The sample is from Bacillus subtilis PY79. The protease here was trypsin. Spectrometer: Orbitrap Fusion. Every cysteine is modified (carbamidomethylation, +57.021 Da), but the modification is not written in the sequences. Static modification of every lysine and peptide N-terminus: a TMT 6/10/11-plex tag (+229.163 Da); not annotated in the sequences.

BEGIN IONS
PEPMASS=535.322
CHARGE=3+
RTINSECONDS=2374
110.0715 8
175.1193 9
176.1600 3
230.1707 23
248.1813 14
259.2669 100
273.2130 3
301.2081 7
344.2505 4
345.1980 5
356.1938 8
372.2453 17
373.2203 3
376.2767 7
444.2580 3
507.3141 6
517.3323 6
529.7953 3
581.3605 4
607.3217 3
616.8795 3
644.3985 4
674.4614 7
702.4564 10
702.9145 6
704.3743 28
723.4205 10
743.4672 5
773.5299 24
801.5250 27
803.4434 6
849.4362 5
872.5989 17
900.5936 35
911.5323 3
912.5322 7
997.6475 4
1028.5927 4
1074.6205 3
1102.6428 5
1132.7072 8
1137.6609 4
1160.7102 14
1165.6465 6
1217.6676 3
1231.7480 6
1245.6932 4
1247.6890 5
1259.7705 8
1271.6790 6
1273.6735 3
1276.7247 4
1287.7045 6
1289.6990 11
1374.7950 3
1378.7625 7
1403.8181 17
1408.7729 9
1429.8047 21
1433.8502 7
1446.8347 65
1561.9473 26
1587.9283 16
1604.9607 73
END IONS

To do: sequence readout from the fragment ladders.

Precursor m/z = 535.322, charge = 3+, neutral mass = 1602.944 Da.

Start at 19.018 (water plus a proton) and follow the y series from the C-terminus:
y1 175.1193: +156.1015 = R
y3 373.2203: +198.1010 = possibly P + T (order not shown)
y4 444.2580: +71.0377 = A
y5 607.3217: +163.0637 = Y
y6 704.3743: +97.0526 = P
y7 803.4434: +99.0691 = V
y9 1259.7705: +456.3271 = possibly K(+229.16) + V (order not shown)
Going from the last y ion to the whole peptide (MH+): 344.18 = D with the terminal +229.16

Series: b; read from: N-terminus; start: a proton (1.007):
b1 345.1980: +344.1907 = D with the terminal +229.16
b2 702.4564: +357.2584 = K(+229.16)
b3 801.5250: +99.0686 = V
b4 900.5936: +99.0686 = V
b5 997.6475: +97.0539 = P
b6 1160.7102: +163.0627 = Y
b7 1231.7480: +71.0378 = A
What is left from the last b ion to MH+ less water: 354.19 = a stretch that the mass alone does not identify

The steps fix DKVVPYA[198.1010 Da]R, where a mass stands for residues that they leave open.

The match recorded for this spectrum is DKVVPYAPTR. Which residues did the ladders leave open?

The gap of 198.1010 is PT, calculated 198.100.
Total: 1602.950 Da calculated, 1602.944 Da from the precursor.

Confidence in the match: 0.99
Fragment annotation: y1 175.12, whole tag 230.17, b1 345.20, y3-NH3 356.19, y3 373.22, y4 444.26, y5 607.32, a2 674.46, b2 702.46, y6 704.37, a3 773.53, b3 801.53, y7 803.44, a4 872.60, b4 900.59, b5 997.65, b6 1160.71, b7 1231.75, y9 1259.77